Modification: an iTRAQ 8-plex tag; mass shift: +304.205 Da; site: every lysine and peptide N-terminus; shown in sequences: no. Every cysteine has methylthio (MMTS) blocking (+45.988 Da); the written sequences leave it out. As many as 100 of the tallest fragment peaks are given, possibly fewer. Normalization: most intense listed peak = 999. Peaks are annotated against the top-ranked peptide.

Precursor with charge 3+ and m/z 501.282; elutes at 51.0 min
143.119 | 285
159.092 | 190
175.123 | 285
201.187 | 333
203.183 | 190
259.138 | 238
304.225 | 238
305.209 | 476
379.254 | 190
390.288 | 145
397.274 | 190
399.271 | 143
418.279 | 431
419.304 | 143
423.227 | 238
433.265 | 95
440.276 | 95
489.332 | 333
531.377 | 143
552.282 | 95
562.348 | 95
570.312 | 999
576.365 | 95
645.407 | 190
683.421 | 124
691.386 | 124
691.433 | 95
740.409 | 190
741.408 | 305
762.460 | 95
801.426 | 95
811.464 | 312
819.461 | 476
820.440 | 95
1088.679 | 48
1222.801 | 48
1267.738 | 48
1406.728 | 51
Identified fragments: 423.227 is y3 +FTR | 570.312 is y4 +F | 740.409 is y6 +GI | 489.332 is b2 +LA | 576.365 is b3 +S | 691.386 is b4 +D | 819.461 is b6 +AG | 259.138 is y2-NH3 | 552.282 is y4-H2O | 801.426 is b6-H2O
Best candidate: LASDAGIFFTR (near certain, 99%)
Calculated monoisotopic mass: 1500.8243 Da
Explained intensity: 36%
Cleavages seen: 7 of 10
Neutral mass: 1500.824 Da
Stretches of unproven order: L1-A2, F9-R11

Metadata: Sample origin: Homo sapiens. Conditions of this sample: strain: Calu-3; material: cells. Digestion: trypsin. Instrument = TripleTOF 5600.